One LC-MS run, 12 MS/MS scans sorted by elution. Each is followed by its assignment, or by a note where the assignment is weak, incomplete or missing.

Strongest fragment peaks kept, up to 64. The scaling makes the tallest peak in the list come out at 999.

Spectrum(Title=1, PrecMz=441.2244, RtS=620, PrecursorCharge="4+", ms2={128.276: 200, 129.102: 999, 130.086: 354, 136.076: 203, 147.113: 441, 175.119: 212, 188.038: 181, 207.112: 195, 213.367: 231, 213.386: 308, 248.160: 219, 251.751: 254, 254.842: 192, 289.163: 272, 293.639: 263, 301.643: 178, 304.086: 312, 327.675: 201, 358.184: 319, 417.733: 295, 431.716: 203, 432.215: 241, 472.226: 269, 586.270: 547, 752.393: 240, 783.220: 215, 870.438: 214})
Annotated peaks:
ion	m/z
y1-18	129.102
y1-17	130.086
y1	147.113
y2	248.160
b6^2	293.639
b4	358.184
y7^2	417.733
b5	472.226
b6	586.270
Potential peptides:
1. RSGGNNAEAATEVKETK: strong
Modifications: none | Theoretical neutral mass: 1760.8653 Da | Error: +1.8 ppm | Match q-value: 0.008 | Order not fixed by the main ion series: R1-G4, A7-A10, T11-E15

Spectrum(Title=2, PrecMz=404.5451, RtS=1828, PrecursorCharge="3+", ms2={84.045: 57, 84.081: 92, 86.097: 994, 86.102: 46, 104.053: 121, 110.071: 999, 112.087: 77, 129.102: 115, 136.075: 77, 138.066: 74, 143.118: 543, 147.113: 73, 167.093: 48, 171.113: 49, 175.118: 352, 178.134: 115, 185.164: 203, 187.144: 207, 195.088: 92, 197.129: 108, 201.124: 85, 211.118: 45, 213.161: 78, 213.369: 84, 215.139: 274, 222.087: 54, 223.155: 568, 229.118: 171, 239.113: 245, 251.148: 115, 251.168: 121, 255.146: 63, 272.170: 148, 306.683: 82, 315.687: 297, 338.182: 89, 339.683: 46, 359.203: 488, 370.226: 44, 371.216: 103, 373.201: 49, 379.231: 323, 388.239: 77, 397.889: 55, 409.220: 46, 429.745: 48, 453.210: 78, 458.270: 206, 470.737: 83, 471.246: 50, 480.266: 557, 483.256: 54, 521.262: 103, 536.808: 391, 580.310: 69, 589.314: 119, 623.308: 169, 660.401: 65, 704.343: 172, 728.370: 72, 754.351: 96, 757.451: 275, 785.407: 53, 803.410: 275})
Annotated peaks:
ion	m/z
Imm-L/I	86.097
Imm-M	104.053
Imm-H	110.071
Imm-R-17	112.087
a2	143.118
b2	171.113
y1	175.118
int. IT-28	187.144
int. IT-18	197.129
int. TH-28	211.118
int. IT	215.139
int. TH	239.113
y2-17	255.146
y2	272.170
int. THV	338.182
y3	359.203
b4	409.220
int. THVD	453.210
y4	458.270
b9^2	470.737
y9^2	521.262
y5	589.314
b6	623.308
y6	704.343
b7	754.351
y7-18	785.407
y7	803.410
Potential peptides:
1. GITHVDMVSPR: very strong
Modifications: none | Theoretical neutral mass: 1210.6128 Da | Error: +0.5 ppm | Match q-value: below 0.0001 | Order not fixed by the main ion series: G1-I2, T3-H4

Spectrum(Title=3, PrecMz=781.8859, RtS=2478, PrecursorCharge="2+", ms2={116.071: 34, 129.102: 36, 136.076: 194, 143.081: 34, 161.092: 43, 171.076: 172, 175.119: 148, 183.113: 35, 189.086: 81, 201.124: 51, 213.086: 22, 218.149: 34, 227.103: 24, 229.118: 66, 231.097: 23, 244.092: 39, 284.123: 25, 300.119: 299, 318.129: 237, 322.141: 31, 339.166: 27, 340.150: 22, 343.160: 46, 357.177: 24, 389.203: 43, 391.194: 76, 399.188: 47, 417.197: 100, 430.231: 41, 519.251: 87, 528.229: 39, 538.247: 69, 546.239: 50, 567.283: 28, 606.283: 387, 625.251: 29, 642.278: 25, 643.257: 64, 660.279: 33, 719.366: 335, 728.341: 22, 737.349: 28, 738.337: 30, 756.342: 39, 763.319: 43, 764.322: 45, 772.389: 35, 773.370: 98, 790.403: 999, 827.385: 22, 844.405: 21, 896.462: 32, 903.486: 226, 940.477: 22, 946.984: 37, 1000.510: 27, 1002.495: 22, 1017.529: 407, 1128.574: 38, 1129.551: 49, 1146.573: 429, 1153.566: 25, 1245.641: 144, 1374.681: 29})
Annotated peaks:
ion	m/z
a2	161.092
b2-18	171.076
y1	175.119
int. LS-18	183.113
b2	189.086
int. LS	201.124
int. TE-18	213.086
int. EV	229.118
int. TE	231.097
int. EN	244.092
b3-18	300.119
b3	318.129
int. ENI-18	339.166
int. VEN	343.160
int. ENI	357.177
a4	389.203
y3	391.194
b4-18	399.188
b4	417.197
y4	519.251
b5-18	528.229
b5	546.239
y5	606.283
b6-17	643.257
b6	660.279
y6	719.366
b7-17	756.342
y7-18	772.389
b7	773.370
y7	790.403
b8	844.405
y8	903.486
y9-17	1000.510
y9	1017.529
y10-17	1129.551
y10	1146.573
y11	1245.641
y12	1374.681
Potential peptides:
1. STEVENIALSQSER: very strong
Modifications: none | Theoretical neutral mass: 1561.7584 Da | Error: -0.7 ppm | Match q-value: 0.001 | Order not fixed by the main ion series: S1-T2, S12-E13

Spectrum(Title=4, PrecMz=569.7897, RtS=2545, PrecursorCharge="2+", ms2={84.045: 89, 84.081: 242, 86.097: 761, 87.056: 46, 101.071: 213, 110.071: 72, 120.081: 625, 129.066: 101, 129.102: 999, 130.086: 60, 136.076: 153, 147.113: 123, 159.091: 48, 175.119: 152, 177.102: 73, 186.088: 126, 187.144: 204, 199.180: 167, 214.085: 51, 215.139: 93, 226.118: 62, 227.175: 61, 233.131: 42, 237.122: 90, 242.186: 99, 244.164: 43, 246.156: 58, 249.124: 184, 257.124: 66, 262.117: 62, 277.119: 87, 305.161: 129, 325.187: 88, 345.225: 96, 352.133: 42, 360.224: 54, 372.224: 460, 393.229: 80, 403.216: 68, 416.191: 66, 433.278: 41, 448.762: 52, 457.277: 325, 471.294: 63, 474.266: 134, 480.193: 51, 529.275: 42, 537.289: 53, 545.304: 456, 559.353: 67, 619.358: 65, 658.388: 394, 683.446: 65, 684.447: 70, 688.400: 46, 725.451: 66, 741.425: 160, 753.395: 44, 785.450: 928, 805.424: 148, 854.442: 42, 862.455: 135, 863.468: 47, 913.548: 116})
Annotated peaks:
ion	m/z
Imm-E-18	84.045
Imm-L/I	86.097
a2	101.071
Imm-F	120.081
b2	129.066
y1	175.119
b3	186.088
y2	246.156
int. GGF	262.117
y3	345.225
int. GFM[+15.9949]	352.133
y7^2	403.216
b5-64	416.191
y4	474.266
b5	480.193
b6-64	529.275
p-64^2	537.289
y5	545.304
y6	658.388
y7-64	741.425
y7	805.424
Potential peptides:
1. AGGFM[+15.9949]IAEVAR isolated at M+1: strong
2. FEGWWGTKK: very weak
The fragments do not clearly separate these candidates.
Modifications: oxidation on M5 | Theoretical neutral mass: 1136.5648 Da | Order not fixed by the main ion series: A1-G2
Likely also present: AGQALRPNTILVVPGAK (3+), giving y1 147.113, b3 257.124, y4 372.224, y5 471.294, y7 683.446

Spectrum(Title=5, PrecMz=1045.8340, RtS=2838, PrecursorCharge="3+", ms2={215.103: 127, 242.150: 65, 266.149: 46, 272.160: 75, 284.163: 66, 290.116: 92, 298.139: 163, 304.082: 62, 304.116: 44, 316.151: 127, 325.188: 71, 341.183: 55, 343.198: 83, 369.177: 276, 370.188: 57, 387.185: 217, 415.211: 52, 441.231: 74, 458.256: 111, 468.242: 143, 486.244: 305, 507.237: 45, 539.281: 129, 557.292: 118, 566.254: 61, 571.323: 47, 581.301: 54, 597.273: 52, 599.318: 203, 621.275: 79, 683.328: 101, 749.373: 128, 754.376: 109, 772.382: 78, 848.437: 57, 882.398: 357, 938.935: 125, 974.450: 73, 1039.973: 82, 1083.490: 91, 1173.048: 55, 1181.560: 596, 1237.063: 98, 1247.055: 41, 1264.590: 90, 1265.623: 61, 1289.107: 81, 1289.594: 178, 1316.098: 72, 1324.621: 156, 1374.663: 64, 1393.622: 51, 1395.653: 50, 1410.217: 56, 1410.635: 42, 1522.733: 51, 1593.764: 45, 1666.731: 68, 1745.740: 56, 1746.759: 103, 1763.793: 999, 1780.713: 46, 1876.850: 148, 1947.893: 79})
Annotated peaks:
ion	m/z
int. AVA	242.150
int. TAV	272.160
int. QPV	325.188
int. TAVA	343.198
y4	507.237
y5	621.275
y6	749.373
y7	848.437
y16^2	882.398
y17^2	938.935
y18^2	974.450
y11	1264.590
y12	1393.622
y15	1666.731
y16-17	1746.759
y16	1763.793
y17	1876.850
y18	1947.893
Potential peptides:
1. AETAVASQPVSM[+15.9949]ALPSGEEGTEEVKNSNMR: moderate
2. AETAVASQP[+15.9949]VSMALPSGEEGTEEVKNSNMR: very weak
These differ only in where the modification sits.

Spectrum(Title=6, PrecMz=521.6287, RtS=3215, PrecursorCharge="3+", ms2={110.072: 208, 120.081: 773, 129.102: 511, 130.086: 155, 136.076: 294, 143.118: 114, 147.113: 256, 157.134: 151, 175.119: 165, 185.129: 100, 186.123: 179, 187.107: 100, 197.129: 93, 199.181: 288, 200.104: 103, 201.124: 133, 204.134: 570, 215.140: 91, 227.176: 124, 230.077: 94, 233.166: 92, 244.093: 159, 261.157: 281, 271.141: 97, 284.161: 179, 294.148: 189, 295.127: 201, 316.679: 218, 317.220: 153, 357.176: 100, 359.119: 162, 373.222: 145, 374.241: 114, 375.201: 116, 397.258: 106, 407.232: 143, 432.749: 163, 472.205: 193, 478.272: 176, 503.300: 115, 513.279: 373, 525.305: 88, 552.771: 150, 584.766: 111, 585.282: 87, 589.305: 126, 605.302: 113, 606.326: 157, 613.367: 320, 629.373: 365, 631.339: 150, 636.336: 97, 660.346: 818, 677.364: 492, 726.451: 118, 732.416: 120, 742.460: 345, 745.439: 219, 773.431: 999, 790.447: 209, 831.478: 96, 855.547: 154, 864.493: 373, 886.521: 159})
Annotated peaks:
ion	m/z
Imm-F	120.081
y1-18	129.102
y1-17	130.086
y1	147.113
int. AQA	271.141
y2	294.148
int. FLI	374.241
y3	407.232
y4	478.272
b4	513.279
y5-17	589.305
y5	606.326
y6-64	613.367
b5	660.346
y6	677.364
y7-64	726.451
a6	745.439
b6	773.431
y7	790.447
b7	886.521
Potential peptides:
1. IRQDFLIAQALM[+15.9949]K: very strong
Modifications: oxidation on M12 | Theoretical neutral mass: 1561.8650 Da | Error: -0.5 ppm | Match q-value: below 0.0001 | Order not fixed by the main ion series: I1-D4

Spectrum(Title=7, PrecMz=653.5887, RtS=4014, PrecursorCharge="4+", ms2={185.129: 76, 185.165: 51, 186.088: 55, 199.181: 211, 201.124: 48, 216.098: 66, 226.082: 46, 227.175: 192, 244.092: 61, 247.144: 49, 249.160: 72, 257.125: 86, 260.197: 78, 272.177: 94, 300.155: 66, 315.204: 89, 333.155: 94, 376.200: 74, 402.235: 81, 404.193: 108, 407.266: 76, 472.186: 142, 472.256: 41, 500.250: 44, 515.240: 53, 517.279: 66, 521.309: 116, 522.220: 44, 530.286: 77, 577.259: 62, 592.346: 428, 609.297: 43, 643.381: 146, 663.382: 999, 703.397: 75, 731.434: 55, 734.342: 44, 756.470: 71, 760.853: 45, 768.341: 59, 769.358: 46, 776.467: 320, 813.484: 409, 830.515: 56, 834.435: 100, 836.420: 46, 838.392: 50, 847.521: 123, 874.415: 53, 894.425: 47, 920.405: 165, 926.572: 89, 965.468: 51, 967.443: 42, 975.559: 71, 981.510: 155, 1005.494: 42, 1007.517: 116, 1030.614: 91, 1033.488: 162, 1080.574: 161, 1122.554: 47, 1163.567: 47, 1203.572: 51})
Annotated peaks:
ion	m/z
int. AAN	257.125
y2	260.197
b3	300.155
int. ANF	333.155
int. AANF	404.193
y3	407.266
b5	515.240
y4	521.309
y5	592.346
y6	663.382
b16^2	769.358
y7	776.467
y17-18^2	834.435
b18-18^2	838.392
b19-17^2	874.415
y10	975.559
Potential peptides:
1. GIENTSGPLGQGHTMGVGAAIAANFLK: strong
Modifications: none | Theoretical neutral mass: 2610.3224 Da | Error: +1.3 ppm | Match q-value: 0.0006 | Order not fixed by the main ion series: G1-E3, N4-T5, S6-G16, G18-A20, L26-K27

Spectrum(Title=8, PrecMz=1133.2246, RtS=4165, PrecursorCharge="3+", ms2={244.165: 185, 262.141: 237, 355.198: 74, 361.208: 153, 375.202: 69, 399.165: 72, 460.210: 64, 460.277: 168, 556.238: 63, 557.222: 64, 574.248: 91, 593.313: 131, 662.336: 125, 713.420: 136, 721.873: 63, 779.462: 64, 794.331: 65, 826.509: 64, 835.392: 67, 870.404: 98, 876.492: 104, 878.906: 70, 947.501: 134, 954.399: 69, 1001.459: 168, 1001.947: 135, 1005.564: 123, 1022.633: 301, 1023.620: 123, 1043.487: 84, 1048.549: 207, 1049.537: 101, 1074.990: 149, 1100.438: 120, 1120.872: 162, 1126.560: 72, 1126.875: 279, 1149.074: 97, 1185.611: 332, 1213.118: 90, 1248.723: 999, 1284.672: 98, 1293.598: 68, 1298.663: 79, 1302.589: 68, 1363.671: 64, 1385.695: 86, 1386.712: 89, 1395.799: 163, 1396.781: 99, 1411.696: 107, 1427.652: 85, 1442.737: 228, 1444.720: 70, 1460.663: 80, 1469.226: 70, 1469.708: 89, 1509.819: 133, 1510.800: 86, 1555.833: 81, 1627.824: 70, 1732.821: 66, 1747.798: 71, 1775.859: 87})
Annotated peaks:
ion	m/z
y2	244.165
y3-18	355.198
y7	713.420
y8	826.509
b15^2	835.392
b16-17^2	870.404
b16^2	878.906
b18^2	1001.947
y10	1022.633
b10-18	1100.438
y12	1248.723
y25-17^2	1386.712
y13	1395.799
b13	1427.652
y14	1510.800
Potential peptides:
1. TGDTM[+15.9949]SDEKHPIVLESMDFPEPVIGIAVEPK: strong
Modifications: oxidation on M5 | Theoretical neutral mass: 3396.6469 Da | Error: +1.5 ppm | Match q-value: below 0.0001 | Order not fixed by the main ion series: T1-V13, L14-E15, P20-E21, P22-V23, G25-E29, P30-K31

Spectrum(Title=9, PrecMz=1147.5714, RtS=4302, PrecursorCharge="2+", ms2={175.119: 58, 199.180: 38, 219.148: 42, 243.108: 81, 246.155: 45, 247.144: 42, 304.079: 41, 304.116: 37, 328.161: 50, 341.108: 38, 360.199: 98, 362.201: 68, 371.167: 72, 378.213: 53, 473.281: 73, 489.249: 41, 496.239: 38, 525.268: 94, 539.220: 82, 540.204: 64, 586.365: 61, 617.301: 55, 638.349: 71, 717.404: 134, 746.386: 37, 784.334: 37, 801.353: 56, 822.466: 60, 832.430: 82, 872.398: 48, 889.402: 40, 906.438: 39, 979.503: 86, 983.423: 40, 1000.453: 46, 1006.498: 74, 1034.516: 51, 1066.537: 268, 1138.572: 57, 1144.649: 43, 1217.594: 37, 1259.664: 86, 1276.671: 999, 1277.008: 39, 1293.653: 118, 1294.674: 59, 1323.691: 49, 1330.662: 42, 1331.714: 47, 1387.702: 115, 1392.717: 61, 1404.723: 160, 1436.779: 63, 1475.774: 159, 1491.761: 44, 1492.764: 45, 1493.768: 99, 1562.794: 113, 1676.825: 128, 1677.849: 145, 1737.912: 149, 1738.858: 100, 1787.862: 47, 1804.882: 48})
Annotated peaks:
ion	m/z
b3	328.161
y4	362.201
y5	525.268
b5-18	539.220
b5-17	540.204
y6	638.349
b7-17	784.334
b7	801.353
y8	822.466
p-18^2	1138.572
y12	1293.653
y13	1392.717
y14-18	1475.774
y14	1493.768
y16	1737.912
Potential peptides:
1. QAQNDPFTVEDQVAIIYAGSK: strong
Modifications: none | Theoretical neutral mass: 2293.1226 Da | Error: +2.4 ppm | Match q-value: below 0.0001 | Order not fixed by the main ion series: Q1-Q3, N4-D5, P6-F7, E10-V13, A14-I15, A18-K21
Likely also present: VFNQQNSAQPISFDMLLNAR (2+), giving y1 175.119, y2 246.155, b2 247.144, y3 360.199, y4 473.281, y5 586.365, b5 617.301, y6 717.404, y7 832.430, y8 979.503, y9 1066.537, y11 1276.671, y12 1404.723, y14 1562.794, y15 1676.825, y16 1804.882

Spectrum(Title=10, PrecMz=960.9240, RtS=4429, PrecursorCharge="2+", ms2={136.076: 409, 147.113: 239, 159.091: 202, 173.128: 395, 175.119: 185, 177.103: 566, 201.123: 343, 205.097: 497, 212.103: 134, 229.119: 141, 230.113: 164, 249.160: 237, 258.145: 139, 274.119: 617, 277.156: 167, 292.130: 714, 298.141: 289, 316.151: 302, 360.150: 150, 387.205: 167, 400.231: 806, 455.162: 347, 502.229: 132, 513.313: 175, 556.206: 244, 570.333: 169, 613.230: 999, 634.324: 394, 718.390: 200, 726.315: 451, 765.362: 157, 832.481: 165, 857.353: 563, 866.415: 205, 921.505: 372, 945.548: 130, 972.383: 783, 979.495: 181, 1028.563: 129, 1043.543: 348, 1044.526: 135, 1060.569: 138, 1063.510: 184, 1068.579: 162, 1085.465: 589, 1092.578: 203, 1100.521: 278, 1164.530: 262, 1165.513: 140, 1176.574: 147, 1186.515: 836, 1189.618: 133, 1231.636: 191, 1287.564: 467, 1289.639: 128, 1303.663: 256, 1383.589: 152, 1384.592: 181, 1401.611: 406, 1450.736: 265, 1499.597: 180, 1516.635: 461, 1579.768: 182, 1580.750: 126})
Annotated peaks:
ion	m/z
Imm-Y	136.076
Imm-W	159.091
y1	175.119
a2	249.160
b2	277.156
y9-64	1100.521
y9	1164.530
Potential peptides:
1. YLTYDTPM[+15.9949]DLWEAMR: very weak
2. YLTYDTPMDLWEAM[+15.9949]R: very weak
These differ only in where the modification sits.
Likely also present: GGWTDVDVIITMPSVM[+15.9949]GK (2+), giving y1 147.113, y6 634.324, y7 765.362, y8 866.415, y9 979.495, y10 1092.578

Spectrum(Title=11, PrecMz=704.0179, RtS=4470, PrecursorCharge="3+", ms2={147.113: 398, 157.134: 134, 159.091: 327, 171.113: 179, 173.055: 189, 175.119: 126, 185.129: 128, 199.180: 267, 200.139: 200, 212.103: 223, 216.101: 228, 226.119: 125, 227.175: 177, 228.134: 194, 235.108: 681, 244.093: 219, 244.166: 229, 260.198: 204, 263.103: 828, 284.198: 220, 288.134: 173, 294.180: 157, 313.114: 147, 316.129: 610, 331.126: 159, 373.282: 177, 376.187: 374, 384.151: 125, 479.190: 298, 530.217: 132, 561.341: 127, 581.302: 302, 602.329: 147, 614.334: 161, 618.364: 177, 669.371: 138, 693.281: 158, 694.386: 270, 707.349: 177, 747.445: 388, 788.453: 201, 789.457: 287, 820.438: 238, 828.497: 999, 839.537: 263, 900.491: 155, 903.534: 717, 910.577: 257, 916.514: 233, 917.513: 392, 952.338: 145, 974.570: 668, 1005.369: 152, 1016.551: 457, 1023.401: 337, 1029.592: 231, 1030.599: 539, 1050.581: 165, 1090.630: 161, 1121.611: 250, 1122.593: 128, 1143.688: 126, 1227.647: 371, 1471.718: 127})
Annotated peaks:
ion	m/z
y1	147.113
b2	173.055
a3	216.101
int. AGV	228.134
b3	244.093
y2	260.198
b4-18	313.114
b4	331.126
y3	373.282
b5-18	384.151
b6	530.217
b7	693.281
y6	747.445
y8-64	839.537
y8	903.534
y9-64	910.577
y9	974.570
b11	1023.401
Potential peptides:
1. DGASAQYGSDAIAGVM[+15.9949]NIILK: very strong
Modifications: oxidation on M16 | Theoretical neutral mass: 2109.0412 Da | Error: -4.4 ppm | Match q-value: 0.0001 | Order not fixed by the main ion series: D1-G2, A5-Q6, G8-A11, G14-V15, M16-I18
Likely also present: GLLATAIEDPNPVLFFEHK (3+), giving b2 171.113, b3 284.198, y5 707.349, y6 820.438, y8 1016.551, y10 1227.647, y12 1471.718

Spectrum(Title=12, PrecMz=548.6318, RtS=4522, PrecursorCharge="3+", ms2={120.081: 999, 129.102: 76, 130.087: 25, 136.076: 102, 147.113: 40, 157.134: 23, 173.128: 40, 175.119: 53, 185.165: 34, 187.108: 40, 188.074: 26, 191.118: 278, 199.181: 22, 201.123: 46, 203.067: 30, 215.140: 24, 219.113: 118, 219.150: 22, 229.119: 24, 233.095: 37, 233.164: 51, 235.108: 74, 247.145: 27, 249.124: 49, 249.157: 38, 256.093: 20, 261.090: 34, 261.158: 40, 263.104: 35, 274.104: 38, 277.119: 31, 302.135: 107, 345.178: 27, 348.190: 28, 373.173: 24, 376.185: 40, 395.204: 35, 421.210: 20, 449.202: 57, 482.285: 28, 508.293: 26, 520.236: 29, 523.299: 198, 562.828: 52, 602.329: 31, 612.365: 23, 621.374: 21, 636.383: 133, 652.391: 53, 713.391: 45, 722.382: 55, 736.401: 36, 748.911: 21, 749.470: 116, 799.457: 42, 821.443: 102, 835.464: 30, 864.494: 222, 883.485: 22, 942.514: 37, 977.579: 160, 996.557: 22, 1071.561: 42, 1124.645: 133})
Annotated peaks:
ion	m/z
Imm-F	120.081
y1-18	129.102
y1-17	130.087
Imm-Y	136.076
y1	147.113
a2	191.118
int. ID-28	201.123
int. SD	203.067
b2	219.113
int. VF-28	219.150
int. ID	229.119
int. FI-28	233.164
int. VF	247.145
int. ASD-18	256.093
int. FI	261.158
int. ASD	274.104
int. SDV	302.135
int. ASDV	373.173
int. FID	376.185
int. SDVF	449.202
b5	520.236
y4	523.299
y9^2	562.828
y10^2	612.365
y5	636.383
y12^2	713.391
y13^2	748.911
y6	749.470
y7	864.494
y8	977.579
y9	1124.645
Potential peptides:
1. FASDVFIDLLGYRK: very strong
Modifications: none | Theoretical neutral mass: 1642.8719 Da | Error: +1.0 ppm | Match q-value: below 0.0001 | Order not fixed by the main ion series: S3-D4, G11-R13

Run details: Material from Maribacter sp. MAR_2009_72 was analysed. Recorded for this sample: strain: MAR_2009_72 (DSM 29384); material: cells; medium: HaHa_100V with 0.3 g/L casamino acids; treatment: galactose; dose: 2 g/L; time: harvest at OD600 0.25. Enzyme: trypsin. Fragmentation by HCD; spectra measured on Q Exactive HF.